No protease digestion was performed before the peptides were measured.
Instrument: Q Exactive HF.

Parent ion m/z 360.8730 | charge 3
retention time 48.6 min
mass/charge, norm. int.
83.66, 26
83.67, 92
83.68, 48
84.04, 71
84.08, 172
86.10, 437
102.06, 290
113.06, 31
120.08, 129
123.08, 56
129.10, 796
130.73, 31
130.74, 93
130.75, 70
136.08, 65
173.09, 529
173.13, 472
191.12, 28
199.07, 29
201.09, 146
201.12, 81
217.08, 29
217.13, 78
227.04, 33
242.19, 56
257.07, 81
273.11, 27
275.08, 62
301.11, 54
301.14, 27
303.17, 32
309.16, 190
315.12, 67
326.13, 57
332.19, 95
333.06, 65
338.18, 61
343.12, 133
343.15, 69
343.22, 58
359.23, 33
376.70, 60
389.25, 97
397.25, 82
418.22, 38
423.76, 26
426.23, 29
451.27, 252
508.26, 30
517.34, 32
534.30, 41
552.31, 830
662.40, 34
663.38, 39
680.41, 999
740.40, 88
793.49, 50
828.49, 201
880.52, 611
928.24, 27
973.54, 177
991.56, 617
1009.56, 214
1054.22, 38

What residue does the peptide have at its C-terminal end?
That is tyrosine (Y).

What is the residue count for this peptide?
Number of residues: 9.

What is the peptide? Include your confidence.
AESLKTLRY
P(correct): 0.99

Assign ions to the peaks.
84.04 -> imm. E-H2O | 84.08 -> imm. K-NH3 | 86.10 -> imm. L/I | 102.06 -> imm. E | 136.08 -> imm. Y | 173.09 -> a2 | 173.13 -> internal SL-CO | 199.07 -> internal ES-H2O | 201.09 -> b2 | 201.12 -> internal SL | 217.08 -> internal ES | 242.19 -> internal LK | 332.19 -> y5-NH3(2+) | 338.18 -> y2 | 397.25 -> y6(2+) | 451.27 -> y3 | 534.30 -> y4-H2O | 552.31 -> y4 | 662.40 -> y5-H2O | 663.38 -> y5-NH3 | 680.41 -> y5 | 793.49 -> y6 | 880.52 -> y7 | 991.56 -> y8-H2O | 1009.56 -> y8

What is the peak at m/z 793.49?
m/z 793.49 is identified as y6, representing the last 6 residues (LKTLRY), charge 1+.

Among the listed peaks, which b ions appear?
b2.